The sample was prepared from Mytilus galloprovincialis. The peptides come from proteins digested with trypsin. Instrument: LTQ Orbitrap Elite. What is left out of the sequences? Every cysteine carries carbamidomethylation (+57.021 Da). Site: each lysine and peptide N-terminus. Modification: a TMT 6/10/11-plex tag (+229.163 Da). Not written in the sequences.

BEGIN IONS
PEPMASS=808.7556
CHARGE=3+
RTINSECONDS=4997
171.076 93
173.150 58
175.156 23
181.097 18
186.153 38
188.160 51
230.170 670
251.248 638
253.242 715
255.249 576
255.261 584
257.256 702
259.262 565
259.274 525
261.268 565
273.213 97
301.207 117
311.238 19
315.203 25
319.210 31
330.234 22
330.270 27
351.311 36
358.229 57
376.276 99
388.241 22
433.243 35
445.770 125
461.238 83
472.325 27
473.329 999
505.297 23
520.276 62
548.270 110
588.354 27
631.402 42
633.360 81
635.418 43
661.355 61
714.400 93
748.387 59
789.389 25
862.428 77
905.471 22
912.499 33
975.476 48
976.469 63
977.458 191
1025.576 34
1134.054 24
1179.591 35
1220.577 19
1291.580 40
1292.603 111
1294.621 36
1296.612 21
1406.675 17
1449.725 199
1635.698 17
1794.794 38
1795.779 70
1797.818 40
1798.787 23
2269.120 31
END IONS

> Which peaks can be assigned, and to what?
230.170 = whole tag, 273.213 = a1, 301.207 = b1, 376.276 = y1, 433.243 = a2, 461.238 = b2, 473.329 = y2, 520.276 = a3, 548.270 = b3, 588.354 = y3, 633.360 = a4, 661.355 = b4, 748.387 = b5, 862.428 = b6, 976.469 = b13(2+), 977.458 = b7

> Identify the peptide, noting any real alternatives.
ACSISNDKDICNDPK
Est. probability: 99%

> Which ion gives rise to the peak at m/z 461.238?
mz=461.238; ion=b2; description=the first 2 residues (AC), charge 1+